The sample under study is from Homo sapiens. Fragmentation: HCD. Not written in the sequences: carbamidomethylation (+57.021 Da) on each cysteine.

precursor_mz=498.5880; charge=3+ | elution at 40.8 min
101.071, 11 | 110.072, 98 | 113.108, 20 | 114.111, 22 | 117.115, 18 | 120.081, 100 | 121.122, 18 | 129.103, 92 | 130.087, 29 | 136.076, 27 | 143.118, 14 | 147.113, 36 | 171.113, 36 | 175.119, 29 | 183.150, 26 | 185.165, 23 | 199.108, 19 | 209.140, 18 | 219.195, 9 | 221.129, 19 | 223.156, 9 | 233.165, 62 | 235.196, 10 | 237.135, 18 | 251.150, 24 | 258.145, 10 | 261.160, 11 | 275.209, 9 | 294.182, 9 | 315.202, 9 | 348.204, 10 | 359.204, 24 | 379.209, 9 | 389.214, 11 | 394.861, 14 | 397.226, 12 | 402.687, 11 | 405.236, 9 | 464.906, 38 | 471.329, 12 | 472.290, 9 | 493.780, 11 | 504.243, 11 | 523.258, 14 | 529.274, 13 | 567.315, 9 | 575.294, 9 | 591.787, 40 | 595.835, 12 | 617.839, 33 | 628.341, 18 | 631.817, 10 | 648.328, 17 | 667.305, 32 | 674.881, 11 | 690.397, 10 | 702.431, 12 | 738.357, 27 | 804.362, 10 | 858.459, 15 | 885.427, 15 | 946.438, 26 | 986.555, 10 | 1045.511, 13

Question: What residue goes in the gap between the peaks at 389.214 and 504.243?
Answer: A residue mass of 115.027, that of aspartate (D), matches the observed gap of 115.029.

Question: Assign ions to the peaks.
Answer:
147.113	y1+
389.214	y3+
504.243	y4+
667.305	y5+
804.362	y6+
402.687	y6++
946.438	y8+
1045.511	y9+
523.258	y9++
591.787	y10++
394.861	y10+++
648.328	y11++
464.906	y12+++
199.108	b2+
690.397	b7+
129.103	y1-H2O+
130.087	y1-NH3+
258.145	y2-NH3+
294.182	b3-H2O+
171.113	a2+
348.204	int PLH
379.209	int HVAA
101.071	Imm-Q
110.072	Imm-H
136.076	Imm-Y

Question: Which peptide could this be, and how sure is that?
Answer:
1. TPLHVAAHYDNQK - confident, 99%